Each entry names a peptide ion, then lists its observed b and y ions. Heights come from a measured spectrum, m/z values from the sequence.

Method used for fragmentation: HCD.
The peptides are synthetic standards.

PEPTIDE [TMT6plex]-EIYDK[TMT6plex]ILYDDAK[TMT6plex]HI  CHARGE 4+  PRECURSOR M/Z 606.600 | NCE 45
picco 132.102 int. 30 y1 | picco 269.161 int. 470 y2 |
picco 313.713 int. 30 y3++ | picco 349.232 int. 40 y4++ |
picco 359.213 int. 420 b1 | picco 406.745 int. 40 y5++ |
picco 464.258 int. 20 y6++ | picco 472.297 int. 330 b2 |
picco 554.326 int. 999 b5++ | picco 610.868 int. 440 b6++ |
picco 626.419 int. 90 y3 | picco 635.360 int. 150 b3 |
picco 667.410 int. 230 b7++ | picco 697.456 int. 80 y4 |
picco 719.080 int. 40 b12+++ | picco 748.942 int. 40 b8++ |
picco 750.387 int. 490 b4 | picco 806.455 int. 110 b9++ |
picco 812.483 int. 60 y5 | picco 863.969 int. 140 b10++ |
picco 899.487 int. 30 b11++ | picco 927.510 int. 40 y6 |
picco 1090.573 int. 40 y7 | picco 1107.645 int. 30 b5

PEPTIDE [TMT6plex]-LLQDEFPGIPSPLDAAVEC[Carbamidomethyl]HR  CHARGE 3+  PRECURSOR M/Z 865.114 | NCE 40
picco 175.119 int. 290 y1 | picco 312.178 int. 80 y2 |
picco 343.254 int. 490 b1 | picco 456.338 int. 370 b2 |
picco 472.209 int. 180 y3 | picco 584.282 int. 30 y10++ |
picco 584.397 int. 270 b3 | picco 601.251 int. 150 y4 |
picco 699.424 int. 869 b4 | picco 700.320 int. 120 y5 |
picco 771.357 int. 190 y6 | picco 828.466 int. 999 b5 |
picco 842.394 int. 500 y7 | picco 957.421 int. 330 y8 |
picco 975.535 int. 509 b6 | picco 1070.505 int. 120 y9 |
picco 1072.588 int. 70 b7 | picco 1129.609 int. 290 b8 |
picco 1167.557 int. 160 y10 | picco 1242.693 int. 30 b9 |
picco 1254.590 int. 60 y11 | picco 1351.642 int. 260 y12

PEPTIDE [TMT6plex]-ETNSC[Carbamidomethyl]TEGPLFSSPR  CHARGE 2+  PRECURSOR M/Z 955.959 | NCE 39
picco 175.119 int. 240 y1 | picco 272.172 int. 420 y2 |
picco 359.213 int. 999 b1 | picco 446.236 int. 240 y4 |
picco 460.260 int. 280 b2 | picco 574.303 int. 300 b3 |
picco 593.304 int. 150 y5 | picco 661.335 int. 190 b4 |
picco 706.388 int. 30 y6 | picco 803.441 int. 120 y7 |
picco 821.366 int. 230 b5 | picco 860.462 int. 729 y8 |
picco 922.414 int. 150 b6 | picco 989.505 int. 110 y9 |
picco 1051.456 int. 280 b7 | picco 1090.553 int. 110 y10 |
picco 1108.478 int. 430 b8 | picco 1205.531 int. 20 b9 |
picco 1250.583 int. 80 y11 | picco 1318.615 int. 60 b10 |
picco 1337.615 int. 90 y12 | picco 1451.658 int. 50 y13 |
picco 1552.715 int. 130 b12

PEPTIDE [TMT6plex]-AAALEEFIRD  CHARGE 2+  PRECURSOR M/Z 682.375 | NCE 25
picco 290.146 int. 40 y2 | picco 301.207 int. 230 b1 |
picco 372.244 int. 130 b2 | picco 403.230 int. 40 y3 |
picco 443.282 int. 110 b3 | picco 550.298 int. 250 y4 |
picco 556.366 int. 80 b4 | picco 615.856 int. 999 b9++ |
picco 679.341 int. 270 y5 | picco 685.408 int. 320 b5 |
picco 814.451 int. 260 b6 | picco 961.519 int. 120 b7 |
picco 992.505 int. 70 y8 | picco 1063.542 int. 130 y9

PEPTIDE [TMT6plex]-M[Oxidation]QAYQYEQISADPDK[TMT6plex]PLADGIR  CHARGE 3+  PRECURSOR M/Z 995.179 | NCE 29
picco 175.119 int. 80 y1 | picco 345.224 int. 500 y3 |
picco 377.206 int. 40 b1 | picco 460.251 int. 20 y4 |
picco 505.264 int. 30 b2 | picco 549.845 int. 509 y8++ |
picco 576.301 int. 60 b3 | picco 644.373 int. 20 y6 |
picco 655.885 int. 999 y10++ | picco 713.399 int. 20 y11++ |
picco 739.365 int. 50 b4 | picco 741.425 int. 90 y7 |
picco 748.917 int. 20 y12++ | picco 792.433 int. 30 y13++ |
picco 848.975 int. 30 y14++ | picco 867.423 int. 90 b5 |
picco 913.004 int. 20 y15++ | picco 977.526 int. 20 y16++ |
picco 1030.487 int. 40 b6 | picco 1098.683 int. 60 y8 |
picco 1123.087 int. 30 y18++ | picco 1159.529 int. 50 b7 |
picco 1204.618 int. 10 y19++ | picco 1287.588 int. 40 b8 |
picco 1310.763 int. 150 y10 | picco 1320.157 int. 20 b19++ |
picco 1400.672 int. 20 b9 | picco 1425.790 int. 30 y11 |
picco 1496.827 int. 20 y12 | picco 1583.859 int. 40 y13 |
picco 1673.768 int. 70 b12 | picco 1885.848 int. 10 b14

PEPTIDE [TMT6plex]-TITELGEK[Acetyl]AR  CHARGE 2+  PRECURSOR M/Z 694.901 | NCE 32
picco 175.119 int. 849 y1 | picco 246.156 int. 110 y2 |
picco 331.218 int. 939 b1 | picco 416.262 int. 649 y3 |
picco 444.302 int. 619 b2 | picco 545.350 int. 250 b3 |
picco 602.326 int. 340 y5 | picco 674.392 int. 999 b4 |
picco 715.410 int. 749 y6 | picco 787.476 int. 709 b5 |
picco 945.500 int. 639 y8 | picco 973.540 int. 539 b7 |
picco 1058.584 int. 470 y9 | picco 1143.646 int. 180 b8 |
picco 1214.683 int. 250 b9

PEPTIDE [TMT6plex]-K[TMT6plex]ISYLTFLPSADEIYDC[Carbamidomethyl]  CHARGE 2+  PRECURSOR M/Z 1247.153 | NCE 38
picco 179.048 int. 613 y1 | picco 294.075 int. 522 y2 |
picco 457.139 int. 204 y3 | picco 570.223 int. 23 y4 |
picco 587.428 int. 681 b1 | picco 700.512 int. 341 b2 |
picco 712.950 int. 999 b8++ | picco 787.544 int. 272 b3 |
picco 804.992 int. 45 b10++ | picco 898.024 int. 91 b12++ |
picco 950.608 int. 363 b4 | picco 962.545 int. 68 b13++ |
picco 1063.692 int. 454 b5 | picco 1069.414 int. 45 y9 |
picco 1164.739 int. 545 b6 | picco 1311.808 int. 477 b7 |
picco 1424.892 int. 363 b8

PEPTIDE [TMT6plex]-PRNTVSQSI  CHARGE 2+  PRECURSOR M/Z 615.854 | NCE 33
picco 132.102 int. 160 y1 | picco 219.134 int. 519 y2 |
picco 347.193 int. 90 y3 | picco 349.711 int. 250 b4++ |
picco 399.245 int. 160 b5++ | picco 442.761 int. 220 b6++ |
picco 506.790 int. 829 b7++ | picco 533.293 int. 50 y5 |
picco 550.307 int. 999 b8++ | picco 797.483 int. 70 b5 |
picco 884.515 int. 120 b6 | picco 1012.574 int. 160 b7

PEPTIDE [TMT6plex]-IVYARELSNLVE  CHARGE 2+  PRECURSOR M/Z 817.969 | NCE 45
picco 148.060 int. 210 y1 | picco 247.129 int. 150 y2 |
picco 343.254 int. 999 b1 | picco 442.323 int. 789 b2 |
picco 474.256 int. 30 y4 | picco 481.287 int. 110 b6++ |
picco 537.829 int. 50 b7++ | picco 581.345 int. 120 b8++ |
picco 605.386 int. 649 b3 | picco 638.367 int. 420 b9++ |
picco 676.423 int. 360 b4 | picco 694.909 int. 40 b10++ |
picco 832.524 int. 20 b5 | picco 959.516 int. 30 y8 |
picco 961.567 int. 20 b6 | picco 1030.553 int. 40 y9 |
picco 1161.683 int. 20 b8 | picco 1193.616 int. 50 y10 |
picco 1275.726 int. 70 b9 | picco 1292.684 int. 60 y11

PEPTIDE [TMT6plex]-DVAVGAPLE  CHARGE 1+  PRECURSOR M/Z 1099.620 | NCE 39
picco 261.145 int. 60 y2 | picco 345.197 int. 869 b1 |
picco 358.197 int. 90 y3 | picco 444.266 int. 739 b2 |
picco 515.303 int. 999 b3 | picco 614.371 int. 300 b4 |
picco 671.393 int. 509 b5 | picco 742.430 int. 100 b6

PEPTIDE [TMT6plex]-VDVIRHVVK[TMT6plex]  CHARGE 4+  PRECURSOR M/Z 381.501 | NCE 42
picco 329.239 int. 190 b1 | picco 356.239 int. 20 y4++ |
picco 376.276 int. 999 y1 | picco 406.763 int. 829 b5++ |
picco 434.290 int. 30 y5++ | picco 444.266 int. 759 b2 |
picco 475.344 int. 310 y2 | picco 490.832 int. 40 y6++ |
picco 524.827 int. 10 b7++ | picco 543.334 int. 250 b3 |
picco 574.413 int. 30 y3 | picco 656.418 int. 110 b4 |
picco 711.471 int. 10 y4 | picco 812.519 int. 50 b5

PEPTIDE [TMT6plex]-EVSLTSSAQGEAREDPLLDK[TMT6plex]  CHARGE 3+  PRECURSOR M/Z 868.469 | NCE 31
picco 359.213 int. 70 b1 | picco 376.276 int. 160 y1 |
picco 458.281 int. 40 b2 | picco 491.303 int. 40 y2 |
picco 545.313 int. 40 b3 | picco 604.387 int. 30 y3 |
picco 643.369 int. 100 y9++ | picco 658.397 int. 40 b4 |
picco 736.401 int. 10 y11++ | picco 759.445 int. 30 b5 |
picco 773.407 int. 20 b13++ | picco 814.524 int. 470 y5 |
picco 835.949 int. 20 y13++ | picco 837.928 int. 20 b14++ |
picco 846.477 int. 60 b6 | picco 879.465 int. 30 y14++ |
picco 895.442 int. 999 b15++ | picco 922.981 int. 30 y15++ |
picco 929.551 int. 30 y6 | picco 933.509 int. 20 b7 |
picco 973.505 int. 50 y16++ | picco 1000.510 int. 20 b17++ |
picco 1004.546 int. 20 b8 | picco 1030.047 int. 30 y17++ |
picco 1057.052 int. 30 b18++ | picco 1058.593 int. 20 y7 |
picco 1073.563 int. 110 y18++ | picco 1114.566 int. 270 b19++ |
picco 1123.097 int. 90 y19++ | picco 1132.605 int. 20 b9 |
picco 1318.669 int. 40 b11 | picco 1789.877 int. 20 b15

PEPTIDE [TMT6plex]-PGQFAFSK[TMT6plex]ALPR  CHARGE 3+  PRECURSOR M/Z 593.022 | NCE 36
picco 175.119 int. 589 y1 | picco 272.172 int. 470 y2 |
picco 384.244 int. 150 b2 | picco 385.256 int. 140 y3 |
picco 407.279 int. 40 y5++ | picco 450.795 int. 90 y6++ |
picco 456.293 int. 150 y4 | picco 512.303 int. 529 b3 |
picco 524.329 int. 100 y7++ | picco 559.848 int. 130 y8++ |
picco 633.382 int. 240 y9++ | picco 659.371 int. 340 b4 |
picco 661.387 int. 529 b8++ | picco 696.906 int. 999 b9++ |
picco 697.411 int. 769 y10++ | picco 725.922 int. 290 y11++ |
picco 730.409 int. 290 b5 | picco 753.448 int. 490 b10++ |
picco 877.477 int. 50 b6 | picco 900.583 int. 90 y6 |
picco 1047.651 int. 60 y7 | picco 1118.688 int. 110 y8